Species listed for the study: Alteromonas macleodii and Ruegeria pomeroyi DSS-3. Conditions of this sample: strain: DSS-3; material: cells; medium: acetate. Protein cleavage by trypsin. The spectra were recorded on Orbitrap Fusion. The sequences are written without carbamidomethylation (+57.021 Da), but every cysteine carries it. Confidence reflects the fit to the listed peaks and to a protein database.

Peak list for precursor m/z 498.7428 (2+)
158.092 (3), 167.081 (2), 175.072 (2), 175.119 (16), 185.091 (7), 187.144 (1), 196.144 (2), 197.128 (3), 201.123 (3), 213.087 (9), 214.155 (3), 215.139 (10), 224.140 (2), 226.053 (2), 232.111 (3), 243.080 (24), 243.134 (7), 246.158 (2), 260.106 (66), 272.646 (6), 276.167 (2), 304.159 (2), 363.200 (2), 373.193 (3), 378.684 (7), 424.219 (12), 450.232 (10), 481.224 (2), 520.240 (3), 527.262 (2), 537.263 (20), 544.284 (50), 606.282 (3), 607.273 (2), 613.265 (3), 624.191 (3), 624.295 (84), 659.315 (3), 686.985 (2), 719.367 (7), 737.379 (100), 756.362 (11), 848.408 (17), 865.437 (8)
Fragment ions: 175.119 = y(1), 276.167 = y(2), 363.200 = y(3), 450.232 = y(4), 537.263 = y(5), 624.295 = y(6), 737.379 = y(7), 865.437 = y(8), 260.106 = b(2), 373.193 = b(3), 158.092 = y(1)-NH3, 520.240 = y(5)-NH3, 606.282 = y(6)-H2O, 607.273 = y(6)-NH3, 719.367 = y(7)-H2O, 848.408 = y(8)-NH3, 424.219 = y(8)-H2O++, 243.080 = b(2)-NH3, 232.111 = a(2), 175.072 = internal SS, 201.123 = internal IS
Possible peptides:
#1 MQISSSSTR [0.99]
Mods: none
Theoretical neutral mass: 995.4706 Da
Error: +0.5 ppm
Explained intensity: 73%
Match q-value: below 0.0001
Species: Ruegeria pomeroyi
Neutral mass: 995.471 Da